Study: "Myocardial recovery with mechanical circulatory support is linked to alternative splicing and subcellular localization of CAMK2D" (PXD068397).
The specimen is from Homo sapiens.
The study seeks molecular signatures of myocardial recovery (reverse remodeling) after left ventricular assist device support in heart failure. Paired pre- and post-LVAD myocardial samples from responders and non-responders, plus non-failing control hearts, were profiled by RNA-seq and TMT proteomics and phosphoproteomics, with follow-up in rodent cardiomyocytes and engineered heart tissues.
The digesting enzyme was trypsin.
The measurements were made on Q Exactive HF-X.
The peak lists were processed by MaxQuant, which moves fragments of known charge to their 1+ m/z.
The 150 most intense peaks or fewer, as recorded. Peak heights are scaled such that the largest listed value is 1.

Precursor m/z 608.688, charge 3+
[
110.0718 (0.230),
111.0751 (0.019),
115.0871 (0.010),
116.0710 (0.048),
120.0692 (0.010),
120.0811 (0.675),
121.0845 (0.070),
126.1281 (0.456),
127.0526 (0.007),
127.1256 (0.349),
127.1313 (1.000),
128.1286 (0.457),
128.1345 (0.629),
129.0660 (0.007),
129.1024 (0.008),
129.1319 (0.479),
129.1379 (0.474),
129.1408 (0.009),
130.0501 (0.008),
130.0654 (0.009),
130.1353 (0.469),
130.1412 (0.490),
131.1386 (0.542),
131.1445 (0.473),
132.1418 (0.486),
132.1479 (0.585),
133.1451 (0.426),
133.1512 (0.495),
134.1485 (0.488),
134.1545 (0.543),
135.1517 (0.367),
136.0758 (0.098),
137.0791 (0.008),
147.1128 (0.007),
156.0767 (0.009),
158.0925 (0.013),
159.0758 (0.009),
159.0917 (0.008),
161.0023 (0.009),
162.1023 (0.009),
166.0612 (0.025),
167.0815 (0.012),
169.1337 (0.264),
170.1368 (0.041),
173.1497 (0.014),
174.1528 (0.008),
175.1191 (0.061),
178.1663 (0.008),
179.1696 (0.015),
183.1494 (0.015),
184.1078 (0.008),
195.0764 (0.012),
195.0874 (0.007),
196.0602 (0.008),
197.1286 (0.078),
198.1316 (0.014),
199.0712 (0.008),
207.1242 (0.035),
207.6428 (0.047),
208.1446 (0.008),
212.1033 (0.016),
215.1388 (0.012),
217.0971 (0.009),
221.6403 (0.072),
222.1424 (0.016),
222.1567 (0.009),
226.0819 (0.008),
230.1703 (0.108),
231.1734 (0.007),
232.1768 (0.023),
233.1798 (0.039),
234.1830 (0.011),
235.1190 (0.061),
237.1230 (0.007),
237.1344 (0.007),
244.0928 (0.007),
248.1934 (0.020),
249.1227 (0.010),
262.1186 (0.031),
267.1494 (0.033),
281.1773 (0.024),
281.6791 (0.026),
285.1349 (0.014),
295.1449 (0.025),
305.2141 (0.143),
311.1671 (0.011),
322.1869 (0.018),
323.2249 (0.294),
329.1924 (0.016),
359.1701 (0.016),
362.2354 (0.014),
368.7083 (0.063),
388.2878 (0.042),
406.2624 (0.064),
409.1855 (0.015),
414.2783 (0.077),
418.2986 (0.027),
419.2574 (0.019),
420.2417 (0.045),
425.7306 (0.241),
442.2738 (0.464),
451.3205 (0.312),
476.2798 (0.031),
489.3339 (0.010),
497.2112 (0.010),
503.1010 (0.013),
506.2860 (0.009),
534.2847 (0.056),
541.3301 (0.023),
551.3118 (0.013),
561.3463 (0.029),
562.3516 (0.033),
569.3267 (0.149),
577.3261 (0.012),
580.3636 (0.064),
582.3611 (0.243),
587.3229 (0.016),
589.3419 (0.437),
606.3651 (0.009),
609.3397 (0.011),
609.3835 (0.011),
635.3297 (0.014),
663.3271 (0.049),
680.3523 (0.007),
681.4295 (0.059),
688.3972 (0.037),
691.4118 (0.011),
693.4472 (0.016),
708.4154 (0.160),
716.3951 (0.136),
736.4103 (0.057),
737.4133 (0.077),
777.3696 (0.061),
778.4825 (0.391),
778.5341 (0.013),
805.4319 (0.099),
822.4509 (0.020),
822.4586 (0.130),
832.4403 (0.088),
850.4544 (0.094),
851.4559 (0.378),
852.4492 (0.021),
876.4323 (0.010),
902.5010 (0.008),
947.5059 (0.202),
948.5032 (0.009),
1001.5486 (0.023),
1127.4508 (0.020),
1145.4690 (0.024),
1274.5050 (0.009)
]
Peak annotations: 110.0718 -> immonium H | 111.0751 -> immonium H M+1 | 120.0811 -> immonium F | 121.0845 -> immonium F M+1 | 126.1281 -> tag reporter | 127.1256 -> tag reporter | 127.1313 -> tag reporter | 128.1286 -> tag reporter | 128.1345 -> tag reporter | 129.1319 -> tag reporter | 129.1379 -> tag reporter | 129.1408 -> tag reporter | 130.1353 -> tag reporter | 130.1412 -> tag reporter | 131.1386 -> tag reporter | 131.1445 -> tag reporter | 132.1418 -> tag reporter | 132.1479 -> tag reporter | 133.1451 -> tag reporter | 133.1512 -> tag reporter | 134.1485 -> tag reporter | 134.1545 -> tag reporter | 135.1517 -> tag reporter | 169.1337 -> internal PV-CO | 170.1368 -> internal PV-CO M+1 | 184.1078 -> internal NP-CO | 197.1286 -> internal PV | 198.1316 -> internal PV M+1 | 212.1033 -> internal NP | 221.6403 -> b1++ | 222.1424 -> b1++ M+1 | 262.1186 -> internal FN | 267.1494 -> internal FF-CO | 295.1449 -> internal FF | 305.2141 -> cleaved tag | 359.1701 -> internal FNP | 368.7083 -> b3++ | 409.1855 -> internal FFN | 414.2783 -> a1 | 425.7306 -> b4++ | 442.2738 -> b1 | 451.3205 -> y1 | 561.3463 -> a2 | 582.3611 -> y2 | 589.3419 -> b2 | 681.4295 -> y3 | 708.4154 -> a3 | 736.4103 -> b3 | 778.4825 -> y4 | 822.4586 -> a4 | 832.4403 -> b4-H2O | 850.4544 -> b4 | 947.5059 -> b5 | 948.5032 -> b5 M+1
Shortlist:
#1 (+304.21)-HFFNPVPVMK(+304.21) (almost certain)
PTMs: a TMTpro tag on the N-terminus and a TMTpro tag on K10
Cleavages seen: 9 of 9
Protein match: Hydroxyacyl-coenzyme A dehydrogenase, mitochondrial (HADH, Q16836)
Taxon: Homo sapiens
Specificity: one end was not made by the enzyme